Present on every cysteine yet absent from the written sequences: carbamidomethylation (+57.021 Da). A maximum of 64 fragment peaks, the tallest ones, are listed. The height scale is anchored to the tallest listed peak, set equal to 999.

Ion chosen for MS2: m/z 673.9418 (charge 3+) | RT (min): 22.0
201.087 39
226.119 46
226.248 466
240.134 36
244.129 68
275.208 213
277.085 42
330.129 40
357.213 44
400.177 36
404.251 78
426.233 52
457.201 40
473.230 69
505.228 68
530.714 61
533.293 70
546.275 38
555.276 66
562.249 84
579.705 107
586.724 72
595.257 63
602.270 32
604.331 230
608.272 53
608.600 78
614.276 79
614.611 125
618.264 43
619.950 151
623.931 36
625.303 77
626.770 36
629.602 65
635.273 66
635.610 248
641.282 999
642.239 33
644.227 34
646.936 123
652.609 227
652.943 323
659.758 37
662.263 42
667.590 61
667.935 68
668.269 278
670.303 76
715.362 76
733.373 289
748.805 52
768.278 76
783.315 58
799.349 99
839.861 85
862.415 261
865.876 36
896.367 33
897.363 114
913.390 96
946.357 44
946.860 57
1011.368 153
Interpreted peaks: y2 = 275.208, y3 = 404.251, y4 = 533.293, y5 = 604.331, y6 = 733.373, y7 = 862.415, y8(2+) = 505.228, y9(2+) = 562.249, y10(2+) = 626.770, y12(2+) = 748.805, y15(2+) = 946.357, b2 = 244.129, b3 = 357.213, b6 = 768.278, b8 = 1011.368, b9(2+) = 579.705, b10(2+) = 644.227, y6-18 = 715.362, y8-64(2+) = 473.230, y10-17(2+) = 618.264, y13-98(2+) = 783.315, y14-98(2+) = 839.861, y15-98(2+) = 897.363, b2-18 = 226.119, b4-98 = 426.233, b5-98 = 555.276, b6-98 = 670.303, b7-98 = 799.349, b7-98(2+) = 400.177, b8-98 = 913.390, b8-98(2+) = 457.201, b9-98(2+) = 530.714, b11-98(2+) = 659.758, p-98(3+) = 641.282, p-64(3+) = 652.609, p-18(3+) = 667.935, p-17(3+) = 668.269, int EA = 201.087, int M(ox)E = 277.085, int EEA = 330.129, p-64(3+)+i = 652.943, y15(2+)+i = 946.860
Proposed sequence: KDLS(ph)EDENM(ox)EEAEEKK, probability 0.99
Modified residues: phosphorylation on S4 and oxidation on M9
Monoisotopic mass: 2018.8028 Da
Precursor error: +0.4 ppm
Share of listed intensity explained: 71%
Precursor neutral mass: 2018.804 Da

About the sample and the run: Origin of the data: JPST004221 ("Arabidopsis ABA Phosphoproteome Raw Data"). Source organism: Arabidopsis thaliana. Experimental condition: strain: Col-0; genotype: wild type; material: shoot; treatment: abscisic acid (ABA); dose: 50 µM; time: 90 min; extract: phosphopeptide enrichment (HAMMOC). The digest was prepared with trypsin. Instrument: Q Exactive (fragmentation by HCD).